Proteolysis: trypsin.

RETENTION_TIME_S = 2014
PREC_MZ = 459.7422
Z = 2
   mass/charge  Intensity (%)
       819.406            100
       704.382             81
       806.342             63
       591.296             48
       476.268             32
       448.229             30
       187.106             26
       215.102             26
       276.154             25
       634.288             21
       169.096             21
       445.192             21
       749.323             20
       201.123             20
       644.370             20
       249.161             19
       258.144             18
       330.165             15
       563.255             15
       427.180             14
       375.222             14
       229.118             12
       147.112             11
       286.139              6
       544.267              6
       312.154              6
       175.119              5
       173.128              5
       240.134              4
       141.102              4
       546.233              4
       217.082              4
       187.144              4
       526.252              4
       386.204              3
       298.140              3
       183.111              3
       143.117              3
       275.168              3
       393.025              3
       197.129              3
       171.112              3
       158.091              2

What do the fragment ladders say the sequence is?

For the precursor at m/z 459.7422 in charge state 2+, the neutral mass is 917.470 Da.

y fragments, read from the C-terminus, starting with one water and one proton (19.018):
y1 147.112: +128.094 = K
y2 276.154: +129.042 = E
y3 375.222: +99.068 = V
y4 476.268: +101.046 = T
y5 591.296: +115.028 = D
y6 704.382: +113.086 = L/I
y7 819.406: +115.024 = D
From the last y ion to the intact peptide (MH+): 99.07 = V

Match: VDIDTVEK, calculated mass 917.471 Da. Caveat: nothing in these steps tells L from I.

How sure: 99%
Fragment ions: y1 = 147.112, int(TV-CO) = 173.128, int(TV-H2O) = 183.111, a2 = 187.106, int(TV) = 201.123, b2 = 215.102, int(DT) = 217.082, int(DI) = 229.118, y2-H2O = 258.144, y2 = 276.154, int(IDT-H2O) = 312.154, int(IDT) = 330.165, y3 = 375.222, int(DIDT) = 445.192, y4 = 476.268, b5-H2O = 526.252, y5 = 591.296, y6 = 704.382, y7 = 819.406